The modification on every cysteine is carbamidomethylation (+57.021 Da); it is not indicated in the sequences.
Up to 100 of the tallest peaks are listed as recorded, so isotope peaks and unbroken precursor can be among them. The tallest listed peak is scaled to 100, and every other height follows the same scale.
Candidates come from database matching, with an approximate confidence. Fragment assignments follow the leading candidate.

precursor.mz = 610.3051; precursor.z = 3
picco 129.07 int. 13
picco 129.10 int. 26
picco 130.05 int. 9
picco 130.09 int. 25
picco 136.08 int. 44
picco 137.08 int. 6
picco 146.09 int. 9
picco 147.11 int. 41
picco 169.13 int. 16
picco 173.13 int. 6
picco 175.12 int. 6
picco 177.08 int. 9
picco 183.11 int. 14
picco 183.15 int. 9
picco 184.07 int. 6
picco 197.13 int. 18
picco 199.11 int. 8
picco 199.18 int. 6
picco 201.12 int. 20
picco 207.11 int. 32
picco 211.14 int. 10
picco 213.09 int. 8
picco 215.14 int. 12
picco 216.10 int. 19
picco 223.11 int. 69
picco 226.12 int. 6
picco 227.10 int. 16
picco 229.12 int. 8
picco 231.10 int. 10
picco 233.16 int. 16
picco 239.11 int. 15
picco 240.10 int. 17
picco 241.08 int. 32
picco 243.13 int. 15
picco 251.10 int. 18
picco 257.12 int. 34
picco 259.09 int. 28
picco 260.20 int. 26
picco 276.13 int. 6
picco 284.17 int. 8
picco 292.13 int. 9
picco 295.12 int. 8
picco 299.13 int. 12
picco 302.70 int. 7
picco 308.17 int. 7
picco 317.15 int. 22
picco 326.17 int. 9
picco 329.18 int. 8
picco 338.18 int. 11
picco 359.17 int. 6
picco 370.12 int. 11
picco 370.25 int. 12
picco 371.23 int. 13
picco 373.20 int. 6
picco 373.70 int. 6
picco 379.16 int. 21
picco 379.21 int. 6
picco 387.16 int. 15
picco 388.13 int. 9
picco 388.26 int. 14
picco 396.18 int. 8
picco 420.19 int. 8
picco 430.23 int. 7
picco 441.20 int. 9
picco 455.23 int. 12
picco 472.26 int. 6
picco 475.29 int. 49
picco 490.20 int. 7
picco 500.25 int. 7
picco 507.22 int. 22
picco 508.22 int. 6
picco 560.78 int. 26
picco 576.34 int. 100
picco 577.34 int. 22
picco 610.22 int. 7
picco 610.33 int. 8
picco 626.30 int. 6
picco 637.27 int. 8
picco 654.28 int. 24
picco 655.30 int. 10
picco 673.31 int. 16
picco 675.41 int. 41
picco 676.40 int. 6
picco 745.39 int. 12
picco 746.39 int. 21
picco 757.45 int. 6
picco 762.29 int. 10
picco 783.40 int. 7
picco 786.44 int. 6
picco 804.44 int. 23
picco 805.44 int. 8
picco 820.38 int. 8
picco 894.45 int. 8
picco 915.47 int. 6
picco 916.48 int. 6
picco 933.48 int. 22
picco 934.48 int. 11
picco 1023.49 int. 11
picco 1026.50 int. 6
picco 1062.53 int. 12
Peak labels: y_1-18 = 129.10, y_1-17 = 130.09, Y immonium = 136.08, Y immonium M+1 = 137.08, y_1 = 147.11, int(VT-28) = 173.13, int(VT-18) = 183.11, int(VT) = 201.12, int(IE-28) = 215.14, int(SQ) = 216.10, a_2 = 223.11, int(EV) = 229.12, int(EE-28) = 231.10, int(EE-18) = 241.08, int(IE) = 243.13, b_2 = 251.10, int(QQ) = 257.12, int(EE) = 259.09, y_2 = 260.20, int(QF) = 276.13, int(YQ) = 292.13, int(TSQ-18) = 299.13, int(TSQ) = 317.15, int(SQL) = 329.18, int(EEE-18) = 370.12, y_3-18 = 370.25, y_3-17 = 371.23, b_3 = 379.16, int(EEE) = 388.13, y_3 = 388.26, int(YQQ) = 420.19, int(TSQL) = 430.23, y_4 = 475.29, b_4-17 = 490.20, b_4 = 507.22, b_4 M+1 = 508.22, y_5 = 576.34, y_5 M+1 = 577.34, a_5 = 626.30, b_5-17 = 637.27, b_5 = 654.28, y_6 = 675.41, y_7-18 = 786.44, y_7 = 804.44, y_7 M+1 = 805.44, y_8-18 = 915.47, y_8-18 M+1 = 916.48, y_8 = 933.48, y_8 M+1 = 934.48, y_9 = 1062.53
Suggested sequence: SYQQFIEEEVTSQLK (99%)
Elemental formula: C81H125N19O29
Theoretical neutral mass: 1827.8891 Da
Precursor error: +2.4 ppm
Bonds covered: 13 of 14
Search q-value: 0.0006
Source protein: CYtochrome P450 family (cyp-14a5, Q27531)
Taxon: Caenorhabditis elegans
Precursor neutral mass: 1827.893 Da

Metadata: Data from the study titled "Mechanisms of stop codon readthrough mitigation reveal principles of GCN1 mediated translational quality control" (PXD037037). The study covers Caenorhabditis elegans and Homo sapiens. The proteins were cleaved with trypsin. Fragmentation: HCD; instrument: Q Exactive HF.